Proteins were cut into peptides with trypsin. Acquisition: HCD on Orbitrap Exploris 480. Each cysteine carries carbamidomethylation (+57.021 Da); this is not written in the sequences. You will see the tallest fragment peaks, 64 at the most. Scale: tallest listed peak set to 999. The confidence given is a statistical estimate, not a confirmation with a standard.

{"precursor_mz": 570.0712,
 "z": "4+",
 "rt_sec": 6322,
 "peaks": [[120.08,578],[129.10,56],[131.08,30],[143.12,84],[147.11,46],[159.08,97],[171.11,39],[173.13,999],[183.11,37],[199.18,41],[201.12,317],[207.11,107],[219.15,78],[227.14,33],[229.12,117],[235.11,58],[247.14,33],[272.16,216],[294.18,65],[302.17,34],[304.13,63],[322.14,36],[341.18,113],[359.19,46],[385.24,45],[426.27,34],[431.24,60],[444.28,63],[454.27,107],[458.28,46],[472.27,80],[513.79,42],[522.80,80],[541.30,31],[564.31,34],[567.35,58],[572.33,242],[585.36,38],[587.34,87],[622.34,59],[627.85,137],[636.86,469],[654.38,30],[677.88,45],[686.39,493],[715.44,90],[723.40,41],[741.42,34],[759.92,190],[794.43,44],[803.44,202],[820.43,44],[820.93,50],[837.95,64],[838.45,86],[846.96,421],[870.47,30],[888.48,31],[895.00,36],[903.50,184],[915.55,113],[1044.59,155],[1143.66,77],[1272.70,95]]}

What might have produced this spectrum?
SLTGLLSSFVEVESIKRHFK
ID confidence: very strong
Next best: none close

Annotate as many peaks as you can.
173.13 (a2+) | 120.08 (imm. F) | 686.39 (y11++) | 636.86 (y10++) | 846.96 (y14++) | 201.12 (b2+) | 572.33 (y9++) | 272.16 (int(LTG)) | 803.44 (y13++) | 759.92 (y12++) | 903.50 (y15++) | 1044.59 (y8+) | 627.85 (y10-H2O++) | 229.12 (int(VE)) | 341.18 (b4-H2O+) | 915.55 (y7+) | 207.11 (int(SF-CO)) | 454.27 (b5-H2O+) | 159.08 (int(TG)) | 1272.70 (y10+) | 715.44 (y5+) | 587.34 (y4+) | 838.45 (y14-NH3++) | 143.12 (int(GL-CO)) | 522.80 (y8++) | 472.27 (b5+) | 219.15 (int(FV-CO)) | 1143.66 (y9+) | 294.18 (y2+) | 837.95 (y14-H2O++) | 444.28 (a5+) | 304.13 (int(SSF-H2O)) | 431.24 (y3+) | 567.35 (b6-H2O+) | 235.11 (int(SF)) | 129.10 (y1-H2O+) | 147.11 (y1+) | 359.19 (b4+) | 458.28 (y7++) | 385.24 (int(LTGL)) | 794.43 (y13-H2O++) | 513.79 (y8-H2O++) | 171.11 (int(GL)) | 585.36 (b6+) | 183.11 (b2-H2O+) | 322.14 (int(SSF)) | 741.42 (b8-H2O+) | 302.17 (b3+) | 247.14 (int(FV)) | 888.48 (b9-H2O+) | 131.08 (int(TG-CO)) | 654.38 (b7-H2O+)